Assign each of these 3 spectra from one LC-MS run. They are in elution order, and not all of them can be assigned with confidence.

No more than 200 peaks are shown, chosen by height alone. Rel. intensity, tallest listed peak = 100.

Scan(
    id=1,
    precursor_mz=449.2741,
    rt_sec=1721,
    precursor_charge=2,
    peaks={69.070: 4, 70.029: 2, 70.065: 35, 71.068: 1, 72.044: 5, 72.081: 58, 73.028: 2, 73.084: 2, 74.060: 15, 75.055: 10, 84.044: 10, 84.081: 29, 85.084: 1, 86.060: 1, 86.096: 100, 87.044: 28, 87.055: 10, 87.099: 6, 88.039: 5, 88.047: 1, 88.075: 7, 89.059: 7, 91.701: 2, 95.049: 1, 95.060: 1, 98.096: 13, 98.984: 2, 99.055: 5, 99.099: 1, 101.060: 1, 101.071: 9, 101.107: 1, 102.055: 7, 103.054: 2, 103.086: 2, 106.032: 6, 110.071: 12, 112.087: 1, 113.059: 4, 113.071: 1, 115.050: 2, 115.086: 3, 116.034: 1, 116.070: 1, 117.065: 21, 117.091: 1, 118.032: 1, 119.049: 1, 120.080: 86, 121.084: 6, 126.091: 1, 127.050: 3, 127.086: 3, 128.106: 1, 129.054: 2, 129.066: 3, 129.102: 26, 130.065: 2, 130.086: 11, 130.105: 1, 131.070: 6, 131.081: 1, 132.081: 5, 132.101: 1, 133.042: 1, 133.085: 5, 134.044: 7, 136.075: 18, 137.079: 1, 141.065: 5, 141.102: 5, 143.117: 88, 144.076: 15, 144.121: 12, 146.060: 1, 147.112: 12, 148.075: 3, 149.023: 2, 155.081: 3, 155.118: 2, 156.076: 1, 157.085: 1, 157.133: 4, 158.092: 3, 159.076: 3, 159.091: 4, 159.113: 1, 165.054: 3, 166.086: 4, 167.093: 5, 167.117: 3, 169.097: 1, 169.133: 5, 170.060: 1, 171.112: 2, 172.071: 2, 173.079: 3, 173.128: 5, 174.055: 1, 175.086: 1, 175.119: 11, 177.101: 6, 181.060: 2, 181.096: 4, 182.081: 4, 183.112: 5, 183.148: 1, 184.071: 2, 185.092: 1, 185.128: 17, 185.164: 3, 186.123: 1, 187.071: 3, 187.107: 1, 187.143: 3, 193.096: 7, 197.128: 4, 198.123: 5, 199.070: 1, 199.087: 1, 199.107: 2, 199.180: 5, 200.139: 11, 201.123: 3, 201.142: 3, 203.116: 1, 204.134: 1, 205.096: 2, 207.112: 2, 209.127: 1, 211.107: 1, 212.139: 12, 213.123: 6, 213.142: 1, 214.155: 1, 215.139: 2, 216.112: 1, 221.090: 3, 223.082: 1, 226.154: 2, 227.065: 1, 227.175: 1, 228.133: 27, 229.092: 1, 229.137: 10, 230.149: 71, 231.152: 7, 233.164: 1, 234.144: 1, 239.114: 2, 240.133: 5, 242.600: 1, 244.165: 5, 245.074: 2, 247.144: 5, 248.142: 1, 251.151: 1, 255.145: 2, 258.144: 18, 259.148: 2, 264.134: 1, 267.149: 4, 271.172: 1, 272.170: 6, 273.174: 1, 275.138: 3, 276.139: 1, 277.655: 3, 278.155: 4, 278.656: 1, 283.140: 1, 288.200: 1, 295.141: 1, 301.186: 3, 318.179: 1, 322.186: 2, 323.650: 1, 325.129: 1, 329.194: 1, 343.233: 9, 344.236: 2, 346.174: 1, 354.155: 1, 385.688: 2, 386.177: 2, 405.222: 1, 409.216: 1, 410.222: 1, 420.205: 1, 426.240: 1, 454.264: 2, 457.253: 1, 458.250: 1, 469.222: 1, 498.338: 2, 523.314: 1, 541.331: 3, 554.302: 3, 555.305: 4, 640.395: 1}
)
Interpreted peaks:
  86.096 imm. L/I
  230.149 a2
  72.081 imm. V
  70.065 imm. P
  84.081 imm. K-17
  129.102 y1-18
  117.065 a1
  258.144 b2
  74.060 imm. T
  147.112 y1
  130.086 y1-17
  343.233 y3
  231.152 a2 isotope
  87.099 imm. L/I isotope
  240.133 b2-18
  541.331 y5
  73.084 imm. V isotope
  259.148 b2 isotope
  454.264 b4
  344.236 y3 isotope
  640.395 y6
  130.105 y1-18 isotope
  71.068 imm. P isotope
  101.107 imm. K
  85.084 imm. K-17 isotope
  271.172 y5^2
Peptide: [Carbamidomethyl]-SIVPTPVK
ID confidence: 25%
Lower-ranked matches: another sequence or form, 75%

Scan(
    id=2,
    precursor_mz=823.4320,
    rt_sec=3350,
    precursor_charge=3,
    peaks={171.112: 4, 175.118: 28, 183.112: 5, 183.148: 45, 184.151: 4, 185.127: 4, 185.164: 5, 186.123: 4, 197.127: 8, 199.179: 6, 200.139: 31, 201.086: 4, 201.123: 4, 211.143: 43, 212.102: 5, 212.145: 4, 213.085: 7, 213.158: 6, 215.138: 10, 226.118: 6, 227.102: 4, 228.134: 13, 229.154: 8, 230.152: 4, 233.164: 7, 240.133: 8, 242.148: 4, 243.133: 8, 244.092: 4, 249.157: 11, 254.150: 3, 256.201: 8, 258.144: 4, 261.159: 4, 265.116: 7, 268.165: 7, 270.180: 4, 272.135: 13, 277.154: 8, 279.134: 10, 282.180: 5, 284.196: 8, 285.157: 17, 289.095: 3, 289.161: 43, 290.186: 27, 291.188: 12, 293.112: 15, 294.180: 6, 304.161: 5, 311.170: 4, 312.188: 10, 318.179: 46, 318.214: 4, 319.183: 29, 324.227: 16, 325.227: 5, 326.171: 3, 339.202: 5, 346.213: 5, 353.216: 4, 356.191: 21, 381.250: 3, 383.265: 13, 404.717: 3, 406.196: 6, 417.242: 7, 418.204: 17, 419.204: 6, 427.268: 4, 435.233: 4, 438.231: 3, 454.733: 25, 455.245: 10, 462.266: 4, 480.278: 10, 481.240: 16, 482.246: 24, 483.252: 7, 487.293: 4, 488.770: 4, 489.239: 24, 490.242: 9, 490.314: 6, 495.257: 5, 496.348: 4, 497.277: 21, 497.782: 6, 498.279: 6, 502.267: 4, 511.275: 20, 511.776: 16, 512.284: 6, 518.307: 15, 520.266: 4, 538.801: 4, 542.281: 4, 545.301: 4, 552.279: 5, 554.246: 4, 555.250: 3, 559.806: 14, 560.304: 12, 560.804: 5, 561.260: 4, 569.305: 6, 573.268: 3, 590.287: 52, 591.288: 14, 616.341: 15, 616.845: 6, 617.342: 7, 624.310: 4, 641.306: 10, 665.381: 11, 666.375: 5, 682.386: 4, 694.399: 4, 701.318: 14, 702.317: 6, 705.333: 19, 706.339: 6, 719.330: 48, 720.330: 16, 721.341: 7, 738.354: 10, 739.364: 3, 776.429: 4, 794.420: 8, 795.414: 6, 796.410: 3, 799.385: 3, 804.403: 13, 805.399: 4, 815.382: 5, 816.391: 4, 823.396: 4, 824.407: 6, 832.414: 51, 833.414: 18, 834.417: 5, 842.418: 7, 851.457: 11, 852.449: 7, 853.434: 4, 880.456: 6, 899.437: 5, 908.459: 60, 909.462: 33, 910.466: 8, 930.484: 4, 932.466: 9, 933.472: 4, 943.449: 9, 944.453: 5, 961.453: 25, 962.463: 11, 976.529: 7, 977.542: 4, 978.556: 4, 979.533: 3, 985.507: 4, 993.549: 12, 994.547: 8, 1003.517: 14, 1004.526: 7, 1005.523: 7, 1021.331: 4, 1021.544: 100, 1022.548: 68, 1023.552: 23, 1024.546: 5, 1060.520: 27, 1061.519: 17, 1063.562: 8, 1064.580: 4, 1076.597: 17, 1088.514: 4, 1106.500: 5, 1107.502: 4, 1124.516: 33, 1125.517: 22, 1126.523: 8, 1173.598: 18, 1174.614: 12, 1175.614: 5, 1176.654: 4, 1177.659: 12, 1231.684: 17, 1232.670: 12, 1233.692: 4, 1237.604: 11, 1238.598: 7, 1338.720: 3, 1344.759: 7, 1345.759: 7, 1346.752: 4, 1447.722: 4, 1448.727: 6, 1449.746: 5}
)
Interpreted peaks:
  1021.544 b8
  1022.548 b8 isotope
  908.459 b7
  590.287 y5
  832.414 y7
  719.330 y6
  183.148 a2
  289.161 y2
  211.143 b2
  1124.516 y9
  909.462 b7 isotope
  200.139 NI-28 internal
  175.118 y1
  454.733 b7^2
  961.453 y8
  489.239 y4
  1023.552 b8 2nd isotope
  1125.517 y9 isotope
  511.275 b8^2
  833.414 y7 isotope
  1231.684 b10
  418.204 y3
  720.330 y6 isotope
  324.227 b3
  511.776 b8^2 isotope
  616.341 b10^2
  518.307 b4
  293.112 YE internal
  701.318 y6-18
  559.806 b9^2
  591.288 y5 isotope
  228.134 NI internal
  272.135 y2-17
  560.304 b9^2 isotope
  993.549 a8
  962.463 y8 isotope
  665.381 b5
  249.157 LY-28 internal
  1237.604 y10
  215.138 EI-28 internal
  943.449 y8-18
  490.242 y4 isotope
  1126.523 y9 2nd isotope
  910.466 b7 2nd isotope
  794.420 b6
  277.154 LY internal
  243.133 EI internal
  994.547 a8 isotope
  265.116 YE-28 internal
  1344.759 b11
  617.342 b10^2 2nd isotope
  1238.598 y10 isotope
  1345.759 b11 isotope
  616.845 b10^2 isotope
  419.204 y3 isotope
  406.196 LYE internal
  490.314 a4
  702.317 y6-18 isotope
  944.453 y8-18 isotope
  815.382 y7-17
  1024.546 b8 3rd isotope
  560.804 b9^2 2nd isotope
  325.227 b3 isotope
  834.417 y7 2nd isotope
  1106.500 y9-18
  184.151 a2 isotope
  554.246 y9-17^2
  502.267 b8-18^2
  244.092 EN internal
  201.086 AE internal
  816.391 y7-17 isotope
  487.293 PLLY internal
  1346.752 b11 2nd isotope
  1107.502 y9-18 isotope
  212.145 b2 isotope
Peptide: IPLH[Carbamidomethyl]FENIPLLYEIETAENR
ID confidence: 50%
Lower-ranked matches: [Carbamidomethyl]-IPLHFENIPLLYEIETAENR, 20%; another sequence or form, 30%

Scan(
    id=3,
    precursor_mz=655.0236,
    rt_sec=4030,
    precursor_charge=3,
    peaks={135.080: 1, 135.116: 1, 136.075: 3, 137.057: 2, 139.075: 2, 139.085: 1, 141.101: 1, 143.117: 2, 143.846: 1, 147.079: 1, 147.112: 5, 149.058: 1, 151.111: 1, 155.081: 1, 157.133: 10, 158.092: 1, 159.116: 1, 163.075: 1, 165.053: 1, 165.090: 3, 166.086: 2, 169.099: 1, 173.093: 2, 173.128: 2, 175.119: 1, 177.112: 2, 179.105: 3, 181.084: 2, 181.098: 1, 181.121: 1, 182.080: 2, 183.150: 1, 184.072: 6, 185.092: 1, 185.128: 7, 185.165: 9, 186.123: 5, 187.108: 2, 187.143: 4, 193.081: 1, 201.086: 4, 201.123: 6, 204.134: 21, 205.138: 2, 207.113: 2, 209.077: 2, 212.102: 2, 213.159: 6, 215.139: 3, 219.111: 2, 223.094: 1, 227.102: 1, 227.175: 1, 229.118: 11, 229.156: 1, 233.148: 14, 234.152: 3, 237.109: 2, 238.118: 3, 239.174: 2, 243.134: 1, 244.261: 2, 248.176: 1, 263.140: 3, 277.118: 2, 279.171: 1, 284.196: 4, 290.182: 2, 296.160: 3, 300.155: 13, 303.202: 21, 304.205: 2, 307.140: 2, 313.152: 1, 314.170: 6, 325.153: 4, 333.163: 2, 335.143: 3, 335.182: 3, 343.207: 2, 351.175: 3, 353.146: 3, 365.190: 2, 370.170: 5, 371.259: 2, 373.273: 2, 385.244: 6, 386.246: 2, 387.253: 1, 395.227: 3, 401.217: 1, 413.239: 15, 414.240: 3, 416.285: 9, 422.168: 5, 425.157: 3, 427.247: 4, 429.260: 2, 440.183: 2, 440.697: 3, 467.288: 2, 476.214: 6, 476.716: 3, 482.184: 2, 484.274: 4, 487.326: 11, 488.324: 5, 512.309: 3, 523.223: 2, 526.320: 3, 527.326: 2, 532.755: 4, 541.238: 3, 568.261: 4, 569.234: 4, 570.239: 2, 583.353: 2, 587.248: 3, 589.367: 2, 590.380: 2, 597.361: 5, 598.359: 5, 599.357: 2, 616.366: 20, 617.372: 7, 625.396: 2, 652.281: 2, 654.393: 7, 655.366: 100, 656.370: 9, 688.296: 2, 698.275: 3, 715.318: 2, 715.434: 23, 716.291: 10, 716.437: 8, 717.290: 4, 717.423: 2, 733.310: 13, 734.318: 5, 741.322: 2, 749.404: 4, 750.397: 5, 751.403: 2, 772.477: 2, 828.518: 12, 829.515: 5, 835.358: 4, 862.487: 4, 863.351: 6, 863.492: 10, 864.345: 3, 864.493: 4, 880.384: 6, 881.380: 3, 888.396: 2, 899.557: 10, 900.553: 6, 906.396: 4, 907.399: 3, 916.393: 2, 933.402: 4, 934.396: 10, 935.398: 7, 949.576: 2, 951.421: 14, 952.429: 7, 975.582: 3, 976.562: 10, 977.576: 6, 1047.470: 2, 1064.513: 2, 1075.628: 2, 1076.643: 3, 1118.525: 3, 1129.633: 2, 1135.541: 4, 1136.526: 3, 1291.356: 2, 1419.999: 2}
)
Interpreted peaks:
  715.434 y7
  204.134 y2
  303.202 y3
  616.366 y6
  413.239 AIVE internal
  951.421 b9
  733.310 b7
  300.155 VEA internal
  828.518 y8
  487.326 y5
  899.557 y9
  416.285 y4
  716.437 y7 isotope
  617.372 y6 isotope
  952.429 b9 isotope
  314.170 EAL internal
  880.384 b8
  900.553 y9 isotope
  186.123 y2-18
  598.359 y6-18
  829.515 y8 isotope
  147.112 y1
  370.170 b4
  734.318 b7 isotope
  1135.541 b11
  284.196 AIV internal
  933.402 b9-18
  881.380 b8 isotope
  414.240 AIVE internal isotope
  296.160 EAL-18 internal
  304.205 y3 isotope
  212.102 b2
  1064.513 b10
  599.357 y6-18 isotope
  187.108 y2-17
  205.138 y2 isotope
Peptide: [Carbamidomethyl]-GPGTSFEFALAIVEALVGK
ID confidence: 65%
Lower-ranked matches: another sequence or form, 35%

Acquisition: Runs compare knockout and wild-type samples across two acquisition batches. The later batch pairs liver and lung samples from individual knockout and wild-type animals; the earlier batch splits samples into H and L groups. Digest: trypsin. The spectra were recorded with HCD fragmentation.